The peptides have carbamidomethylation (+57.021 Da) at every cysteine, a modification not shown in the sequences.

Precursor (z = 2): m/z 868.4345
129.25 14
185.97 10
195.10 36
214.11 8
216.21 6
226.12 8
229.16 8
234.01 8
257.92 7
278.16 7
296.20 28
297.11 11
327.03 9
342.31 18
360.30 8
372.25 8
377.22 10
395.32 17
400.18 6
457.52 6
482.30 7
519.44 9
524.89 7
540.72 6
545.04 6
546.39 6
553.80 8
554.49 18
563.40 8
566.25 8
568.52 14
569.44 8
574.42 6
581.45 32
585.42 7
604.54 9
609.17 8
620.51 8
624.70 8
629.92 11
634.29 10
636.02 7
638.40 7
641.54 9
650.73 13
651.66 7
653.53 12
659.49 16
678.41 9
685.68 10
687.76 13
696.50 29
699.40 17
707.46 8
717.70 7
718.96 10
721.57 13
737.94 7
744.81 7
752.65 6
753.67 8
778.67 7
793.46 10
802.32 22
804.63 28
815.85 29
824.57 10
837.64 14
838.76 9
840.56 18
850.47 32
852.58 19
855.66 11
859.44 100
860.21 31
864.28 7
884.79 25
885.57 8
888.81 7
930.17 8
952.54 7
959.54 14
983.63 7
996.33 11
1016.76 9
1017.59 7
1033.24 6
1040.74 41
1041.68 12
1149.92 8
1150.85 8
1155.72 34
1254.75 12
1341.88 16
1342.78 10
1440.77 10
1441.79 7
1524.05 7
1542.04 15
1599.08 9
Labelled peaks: 519.44 y5; 620.51 y6 +T; 721.57 y7 +T; 884.79 y8 +Y; 983.63 y9 +V; 1040.74 y10 +G; 1155.72 y11 +D; 1254.75 y12 +V; 1341.88 y13 +S; 1440.77 y14 +V; 1542.04 y15 +T; 1599.08 y16 +G; 195.10 b2 +HG; 296.20 b3 +T; 395.32 b4 +V; 482.30 b5 +S; 581.45 b6 +V; 696.50 b7 +D; 753.67 b8 +G; 852.58 b9 +V; 1524.05 y15-H2O; 278.16 b3-H2O; 563.40 b6-H2O; 678.41 b7-H2O; 859.44 precursor-H2O^2; 1041.68 y10 isotope; 1342.78 y13 isotope; 1441.79 y14 isotope
Sequence: HGTVSVDGVYTTGSTVR
Chance of being right: 99%
Alternative assignments: none
Modifications: none
Theoretical neutral mass: 1734.8537 Da
Precursor mass error: +0.4 ppm
Share of listed intensity explained: 41%
Bonds covered: 12 of 16
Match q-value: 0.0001
Measured neutral mass: 1734.854 Da

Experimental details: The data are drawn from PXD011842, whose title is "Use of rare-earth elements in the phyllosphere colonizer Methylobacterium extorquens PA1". The specimen is from Methylorubrum extorquens PA1. Recorded for this sample: strain: PA1; material: bacterial cells. The protease used was trypsin. Setup: Orbitrap Fusion, HCD. Fragments were measured at unit resolution, so match them within 0.5 m/z.